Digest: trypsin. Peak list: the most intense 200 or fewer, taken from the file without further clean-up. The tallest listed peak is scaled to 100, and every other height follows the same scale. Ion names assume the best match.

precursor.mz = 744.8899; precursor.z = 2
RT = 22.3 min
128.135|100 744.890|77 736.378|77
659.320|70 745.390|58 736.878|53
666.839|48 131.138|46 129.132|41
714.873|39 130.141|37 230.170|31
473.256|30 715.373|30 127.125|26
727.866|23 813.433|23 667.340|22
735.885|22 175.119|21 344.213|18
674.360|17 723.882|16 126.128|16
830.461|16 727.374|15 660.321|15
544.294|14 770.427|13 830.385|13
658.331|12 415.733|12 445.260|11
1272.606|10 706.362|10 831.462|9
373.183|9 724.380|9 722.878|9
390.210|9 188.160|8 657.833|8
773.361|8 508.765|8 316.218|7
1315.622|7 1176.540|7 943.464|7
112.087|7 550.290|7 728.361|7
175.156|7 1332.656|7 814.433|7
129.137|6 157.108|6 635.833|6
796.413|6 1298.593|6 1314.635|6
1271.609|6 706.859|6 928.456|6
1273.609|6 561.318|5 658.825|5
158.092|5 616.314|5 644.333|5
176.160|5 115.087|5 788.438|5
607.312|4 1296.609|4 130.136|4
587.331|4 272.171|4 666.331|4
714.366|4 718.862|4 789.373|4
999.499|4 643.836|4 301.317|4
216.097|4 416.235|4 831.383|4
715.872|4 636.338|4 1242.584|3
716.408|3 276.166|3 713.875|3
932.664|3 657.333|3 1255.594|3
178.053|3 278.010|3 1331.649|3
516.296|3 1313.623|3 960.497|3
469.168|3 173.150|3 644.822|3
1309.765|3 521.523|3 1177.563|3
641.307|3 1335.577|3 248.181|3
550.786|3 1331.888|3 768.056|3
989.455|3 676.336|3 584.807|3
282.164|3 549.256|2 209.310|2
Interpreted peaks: immonium R-NH3 (112.087), tag reporter (126.128), tag reporter (127.125), tag reporter (128.135), tag reporter (129.132), tag reporter (129.137), tag reporter (130.136), tag reporter (130.141), tag reporter (131.138), y1-H2O (157.108), y1-NH3 (158.092), y1 (175.119), NT internal (216.097), intact tag (230.170), y2 (276.166), a1 (316.218), b1 (344.213), y3-NH3 (373.183), y3 (390.210), y7++ (415.733), y7++ 13C (416.235), a2 (445.260), b2 (473.256), y9++ (508.765), a3 (516.296), b3 (544.294), b8++ (550.290), b9++ (607.312), b4-H2O (641.307), b10++ (657.833), b10++ 13C (658.331), b4 (659.320), b4 13C (660.321), precursor-H2O++ (735.885), precursor-NH3++ (736.378), precursor-NH3++ 13C (736.878), precursor++ (744.890), precursor++ 13C (745.390), b5 (773.361), y7-NH3 (813.433), y7-NH3 13C (814.433), b6 (830.385), y7 (830.461), b6 13C (831.383), y7 13C (831.462), y8-NH3 (928.456), b7 (943.464), y9-NH3 (999.499)
Assignment: (+229.16)-NEADNGLRNTR
Chance of being right: 0.99
Close rivals: none in contention
Mods: a TMT 6/10/11-plex tag on the N-terminus; Chemical formula: C56[13C]4H102N21[15N]O22; Calculated mass: 1487.7644 Da; Error: +0.6 ppm; Matched intensity: 66%; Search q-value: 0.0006; Measured neutral mass: 1487.765 Da